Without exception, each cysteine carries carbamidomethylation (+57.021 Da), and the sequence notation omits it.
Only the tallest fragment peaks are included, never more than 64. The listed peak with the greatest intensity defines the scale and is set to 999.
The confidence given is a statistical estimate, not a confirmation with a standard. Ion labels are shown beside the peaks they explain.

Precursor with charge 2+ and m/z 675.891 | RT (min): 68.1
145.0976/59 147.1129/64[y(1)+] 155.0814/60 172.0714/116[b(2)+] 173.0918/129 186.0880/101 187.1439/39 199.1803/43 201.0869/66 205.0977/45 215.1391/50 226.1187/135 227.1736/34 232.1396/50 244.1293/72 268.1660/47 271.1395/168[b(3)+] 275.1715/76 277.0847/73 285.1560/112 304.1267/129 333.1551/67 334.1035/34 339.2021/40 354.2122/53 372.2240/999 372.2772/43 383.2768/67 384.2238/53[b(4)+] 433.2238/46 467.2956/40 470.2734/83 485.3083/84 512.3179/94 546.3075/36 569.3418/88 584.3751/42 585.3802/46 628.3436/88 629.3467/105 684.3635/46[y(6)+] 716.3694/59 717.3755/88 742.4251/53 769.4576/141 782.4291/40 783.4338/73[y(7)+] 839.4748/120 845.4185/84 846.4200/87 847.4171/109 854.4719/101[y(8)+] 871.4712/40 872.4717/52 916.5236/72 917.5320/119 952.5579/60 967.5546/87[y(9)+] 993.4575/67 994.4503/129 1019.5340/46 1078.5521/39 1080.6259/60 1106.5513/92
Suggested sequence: GNVILAVAEHISK
Match confidence: strong, 90%
Formula: C60H103N17O18; Monoisotopic mass: 1349.7667 Da; Intensity explained: 13%; Backbone bonds with an ion: 7 of 12
Likely co-fragmented peptide: RLLEGM[+15.9949]EM[+15.9949]IFGQVIPGAK [z=3] - 275.1715: y(3)+ | 372.2240: y(4)+ | 383.2768: b(3)+ | 485.3083: y(5)+ | 512.3179: b(4)+ | 569.3418: b(5)+ | 584.3751: y(6)+ | 716.3694: b(6)+ | 769.4576: y(8)+ | 845.4185: b(7)+ | 916.5236: y(9)+

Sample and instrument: This sample is of Bos taurus origin. Sample details: material: anterior pituitary; treatment: high plane of nutrition; time: 21 weeks of age. enzyme=trypsin. Fragmentation: HCD; instrument: Q Exactive HF.